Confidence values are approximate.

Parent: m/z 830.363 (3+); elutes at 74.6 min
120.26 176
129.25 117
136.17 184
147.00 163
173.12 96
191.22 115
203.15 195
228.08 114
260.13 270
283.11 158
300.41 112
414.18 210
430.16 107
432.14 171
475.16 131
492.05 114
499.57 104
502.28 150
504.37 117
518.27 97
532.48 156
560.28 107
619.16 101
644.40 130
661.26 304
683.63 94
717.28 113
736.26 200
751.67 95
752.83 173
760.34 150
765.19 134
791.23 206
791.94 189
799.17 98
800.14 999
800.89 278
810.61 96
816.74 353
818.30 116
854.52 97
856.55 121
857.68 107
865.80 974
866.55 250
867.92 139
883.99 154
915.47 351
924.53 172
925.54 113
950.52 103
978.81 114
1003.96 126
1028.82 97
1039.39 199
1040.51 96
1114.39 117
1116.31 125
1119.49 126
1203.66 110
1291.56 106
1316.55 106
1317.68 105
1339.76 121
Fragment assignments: {"147.00": "y1", "260.13": "y2", "924.53": "y8", "1039.39": "y9", "1316.55": "y11", "751.67": "y13(2+)", "800.14": "y14(2+)", "865.80": "y15(2+)", "475.16": "b4", "661.26": "b5", "760.34": "b6", "644.40": "b11(2+)", "883.99": "b15(2+)", "228.08": "b2-H2O", "120.26": "immonium F", "136.17": "immonium Y", "925.54": "y8 isotope", "1040.51": "y9 isotope", "1317.68": "y11 isotope"}
First choice: [+43.0058]-SDDNWVMPGKNYDSNNFSDLK [0.65]

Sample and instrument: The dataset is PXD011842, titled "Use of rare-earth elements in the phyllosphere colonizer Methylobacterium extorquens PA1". Taxon: Methylorubrum extorquens PA1. The digestion used trypsin. Acquisition details: instrument Orbitrap Fusion, fragmentation HCD. MS2 resolution: low (0.5 m/z tolerance).